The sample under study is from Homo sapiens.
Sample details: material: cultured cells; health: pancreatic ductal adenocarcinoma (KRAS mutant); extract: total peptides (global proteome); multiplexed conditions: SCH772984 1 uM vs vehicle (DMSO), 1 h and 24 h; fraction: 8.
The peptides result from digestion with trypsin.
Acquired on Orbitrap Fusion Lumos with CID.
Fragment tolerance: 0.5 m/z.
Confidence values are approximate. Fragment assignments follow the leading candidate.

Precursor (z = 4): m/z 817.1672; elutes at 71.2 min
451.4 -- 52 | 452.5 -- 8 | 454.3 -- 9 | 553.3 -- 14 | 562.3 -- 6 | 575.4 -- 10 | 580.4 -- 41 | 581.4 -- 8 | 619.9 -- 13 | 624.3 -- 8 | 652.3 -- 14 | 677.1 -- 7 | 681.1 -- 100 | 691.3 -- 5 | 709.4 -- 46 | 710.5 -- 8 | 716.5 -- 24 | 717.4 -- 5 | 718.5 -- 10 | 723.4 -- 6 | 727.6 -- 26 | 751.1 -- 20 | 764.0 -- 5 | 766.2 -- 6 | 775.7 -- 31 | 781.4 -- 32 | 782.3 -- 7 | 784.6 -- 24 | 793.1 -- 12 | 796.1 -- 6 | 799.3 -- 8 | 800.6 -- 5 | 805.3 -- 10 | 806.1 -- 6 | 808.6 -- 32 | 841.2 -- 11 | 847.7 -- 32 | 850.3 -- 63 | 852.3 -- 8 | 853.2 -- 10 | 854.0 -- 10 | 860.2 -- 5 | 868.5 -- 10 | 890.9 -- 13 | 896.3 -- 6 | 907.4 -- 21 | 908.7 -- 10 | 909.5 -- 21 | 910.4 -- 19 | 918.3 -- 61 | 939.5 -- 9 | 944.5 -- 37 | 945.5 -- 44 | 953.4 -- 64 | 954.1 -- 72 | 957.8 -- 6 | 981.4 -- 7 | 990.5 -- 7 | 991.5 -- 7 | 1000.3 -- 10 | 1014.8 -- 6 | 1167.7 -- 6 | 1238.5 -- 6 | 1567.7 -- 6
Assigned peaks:
451.4: y1 +K[TMTpro]
580.4: y2 +E
709.4: y3 +E
808.6: y4 +V
454.3: y5++ +V
681.1: y9++
716.5: y10++ +A
766.2: y11++ +V
850.3: y13++ +PA
957.8: y15++ +TN
1014.8: y16++ +N
1167.7: b9
1238.5: b10 +A
619.9: b10++
727.6: b12++ +NT
1567.7: b13 +N
784.6: b13++
868.5: b15++ +PA
918.3: b16++ +V
953.4: b17++ +A
562.3: y2-H2O
691.3: y3-H2O
841.2: y13-H2O++
775.7: b13-H2O++
944.5: b17-H2O++
981.4: a7
907.4: y14++ or y5
452.5: y1 iso1
581.4: y2 iso1
710.5: y3 iso1
Candidate: [TMTpro]-EGQESSSSAANTNPAVAPPC[Carbamidomethyl]VVVEEK[TMTpro] [90%]
PTMs: a TMTpro tag on the N-terminus, carbamidomethylation on C20 and a TMTpro tag on K26
Explained intensity: 61%
Cleavages seen: 13 of 25
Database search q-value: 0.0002
Protein match: Splicing factor, suppressor of white-apricot homolog (SFSWAP, Q12872)
Species: Homo sapiens
Order not fixed by the main ion series: E1-A9, P14-A15, P18-V21